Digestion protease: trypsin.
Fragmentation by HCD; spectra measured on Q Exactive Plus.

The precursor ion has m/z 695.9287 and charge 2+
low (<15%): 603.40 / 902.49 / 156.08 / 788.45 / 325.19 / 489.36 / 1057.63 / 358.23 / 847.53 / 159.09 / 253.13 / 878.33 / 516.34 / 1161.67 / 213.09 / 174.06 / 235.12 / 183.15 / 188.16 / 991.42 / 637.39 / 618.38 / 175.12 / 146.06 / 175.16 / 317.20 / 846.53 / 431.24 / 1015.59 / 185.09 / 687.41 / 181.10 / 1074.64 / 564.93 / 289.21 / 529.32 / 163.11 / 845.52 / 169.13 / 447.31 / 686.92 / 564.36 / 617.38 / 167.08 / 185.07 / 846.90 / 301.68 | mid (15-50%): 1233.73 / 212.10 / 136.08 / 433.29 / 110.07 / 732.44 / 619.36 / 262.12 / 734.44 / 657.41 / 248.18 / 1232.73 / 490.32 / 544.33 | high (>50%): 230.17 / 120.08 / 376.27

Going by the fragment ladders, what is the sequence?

The precursor is at m/z 695.9287, its charge is 2+, and its neutral mass is 1389.843 Da.

y ladder, read from the C-terminal end, beginning with water plus a proton (19.018):
y1 376.27: +357.25 = K(+229.16)
y2 489.36: +113.09 = L/I
y3 603.40: +114.04 = N
y4 734.44: +131.04 = M
y5 847.53: +113.09 = L/I
y? 1074.64: +227.11 = a gap that could be L/I + N, or Q + V
Delta mass, final y ion to intact peptide (MH+): 316.21 = S with the terminal +229.16

b ions: N-terminus first, starting mass one proton (1.007):
b1 317.20: +316.19 = S with the terminal +229.16
b? 431.24: +114.04 = perhaps N, or G + G
b? 544.33: +113.09 = L/I
b? 657.41: +113.08 = L/I
b? 788.45: +131.04 = M
b? 902.49: +114.04 = N
b? 1015.59: +113.10 = L/I
Last b -> MH+ - H2O (whole peptide): 357.25 = K(+229.16)

These steps get as far as (+229.16)-S[gap 114.04]LLMNLK(+229.16), leaving the gaps open. Read L as L or I.

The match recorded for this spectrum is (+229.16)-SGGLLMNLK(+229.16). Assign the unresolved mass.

114.04: GG, 114.043 by calculation
Its calculated mass is 1389.842 Da, and the precursor gives 1389.843.

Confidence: 99%
Annotation:
ion	m/z
whole tag	230.17
y1	376.27
y4	734.44
b5	657.41
b4	544.33
y3	603.40
b7	902.49
b6	788.45
y2	489.36
y8-NH3	1057.63
y5	847.53
a4	516.34
b1	317.20
b3	431.24
b8	1015.59
p-NH3++	687.41
y8	1074.64
a1	289.21
y8-NH3++	529.32
p-H2O++	686.92